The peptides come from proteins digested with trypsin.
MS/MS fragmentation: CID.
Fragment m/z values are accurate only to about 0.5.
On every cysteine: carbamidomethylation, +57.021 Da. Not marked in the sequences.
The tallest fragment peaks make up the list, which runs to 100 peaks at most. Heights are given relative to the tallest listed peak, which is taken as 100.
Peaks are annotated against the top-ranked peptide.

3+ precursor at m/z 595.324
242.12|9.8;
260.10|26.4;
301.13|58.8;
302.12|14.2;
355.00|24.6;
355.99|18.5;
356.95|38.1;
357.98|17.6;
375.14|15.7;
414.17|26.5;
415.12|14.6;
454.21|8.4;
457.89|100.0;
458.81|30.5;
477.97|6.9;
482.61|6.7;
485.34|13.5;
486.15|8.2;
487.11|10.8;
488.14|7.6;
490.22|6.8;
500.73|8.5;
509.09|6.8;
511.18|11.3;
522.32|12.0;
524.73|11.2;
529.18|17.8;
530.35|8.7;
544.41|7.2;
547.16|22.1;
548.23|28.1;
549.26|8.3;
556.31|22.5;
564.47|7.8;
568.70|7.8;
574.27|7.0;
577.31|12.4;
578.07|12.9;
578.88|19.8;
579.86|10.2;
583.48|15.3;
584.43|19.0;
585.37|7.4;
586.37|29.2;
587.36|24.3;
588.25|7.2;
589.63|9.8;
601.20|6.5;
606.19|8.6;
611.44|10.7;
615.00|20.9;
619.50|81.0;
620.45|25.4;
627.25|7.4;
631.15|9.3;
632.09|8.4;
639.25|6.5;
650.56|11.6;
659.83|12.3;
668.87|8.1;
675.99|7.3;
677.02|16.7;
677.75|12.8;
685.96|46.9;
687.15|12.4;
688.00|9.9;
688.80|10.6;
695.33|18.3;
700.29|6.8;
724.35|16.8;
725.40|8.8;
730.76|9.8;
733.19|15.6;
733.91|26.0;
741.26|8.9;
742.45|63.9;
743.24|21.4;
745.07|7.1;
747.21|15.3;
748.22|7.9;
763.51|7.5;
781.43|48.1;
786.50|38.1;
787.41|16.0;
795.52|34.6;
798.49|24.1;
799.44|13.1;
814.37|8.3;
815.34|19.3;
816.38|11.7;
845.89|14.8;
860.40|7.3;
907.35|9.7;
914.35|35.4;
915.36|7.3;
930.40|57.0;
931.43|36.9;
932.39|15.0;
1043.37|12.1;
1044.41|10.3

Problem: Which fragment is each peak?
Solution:
301.13	y3 +PGK
414.17	y4 +L
485.34	y5 +A
556.31	y6 +A
627.25	y7 +A
619.50	y14^2
675.99	y15^2 +I
798.49	y18^2 +ASS
260.10	b3 +STA
547.16	b6 +SSI
814.37	b9 +PGL
522.32	b12^2 +SAA
615.00	b14^2 +NA
650.56	b15^2 +A
685.96	b16^2 +A
742.45	b17^2 +L
724.35	y8-17
529.18	b6-18
725.40	y8-17 M+1

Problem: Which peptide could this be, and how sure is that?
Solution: STASSIPGLSAANAAALPGK (prob. 0.99)

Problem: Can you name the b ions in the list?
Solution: b3, b6, b9, b12, b14, b15, b16 and b17.

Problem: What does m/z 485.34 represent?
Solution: The peak at m/z 485.34 is y5: the last 5 residues (ALPGK), charge 1+.